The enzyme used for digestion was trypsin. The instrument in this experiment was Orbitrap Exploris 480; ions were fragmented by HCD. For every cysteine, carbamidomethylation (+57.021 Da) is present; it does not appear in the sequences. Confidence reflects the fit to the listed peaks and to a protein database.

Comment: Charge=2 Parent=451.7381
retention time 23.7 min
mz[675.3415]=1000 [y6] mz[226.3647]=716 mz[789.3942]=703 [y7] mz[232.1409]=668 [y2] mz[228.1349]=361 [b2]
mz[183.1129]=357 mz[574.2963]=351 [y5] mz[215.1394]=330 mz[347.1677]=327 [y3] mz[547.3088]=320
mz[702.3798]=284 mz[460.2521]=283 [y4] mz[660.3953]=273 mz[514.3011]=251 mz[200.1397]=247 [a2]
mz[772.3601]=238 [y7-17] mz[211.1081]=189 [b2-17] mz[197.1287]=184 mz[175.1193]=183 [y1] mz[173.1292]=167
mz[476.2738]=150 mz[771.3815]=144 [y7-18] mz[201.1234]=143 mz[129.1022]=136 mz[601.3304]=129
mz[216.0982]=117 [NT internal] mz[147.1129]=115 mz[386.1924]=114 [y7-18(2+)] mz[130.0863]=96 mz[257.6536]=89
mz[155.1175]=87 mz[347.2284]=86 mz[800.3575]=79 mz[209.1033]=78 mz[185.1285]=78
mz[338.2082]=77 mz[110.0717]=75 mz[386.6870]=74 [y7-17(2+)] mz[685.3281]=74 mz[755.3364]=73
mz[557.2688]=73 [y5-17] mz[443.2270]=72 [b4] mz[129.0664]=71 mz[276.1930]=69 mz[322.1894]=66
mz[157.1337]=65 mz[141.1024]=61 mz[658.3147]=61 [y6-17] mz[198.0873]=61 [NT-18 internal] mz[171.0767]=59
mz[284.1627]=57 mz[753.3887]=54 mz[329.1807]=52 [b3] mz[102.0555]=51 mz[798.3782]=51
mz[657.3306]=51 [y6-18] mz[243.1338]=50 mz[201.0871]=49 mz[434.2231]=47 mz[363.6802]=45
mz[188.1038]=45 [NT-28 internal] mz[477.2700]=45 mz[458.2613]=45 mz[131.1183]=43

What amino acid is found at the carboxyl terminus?
R, that is, arginine.

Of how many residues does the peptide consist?
8 residues.

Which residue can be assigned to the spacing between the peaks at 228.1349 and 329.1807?
Gap: 101.0458 | Match: threonine (T) | Residue mass: 101.0477

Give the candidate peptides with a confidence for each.
LNTNIDGR, very strong

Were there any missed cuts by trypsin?
No, none.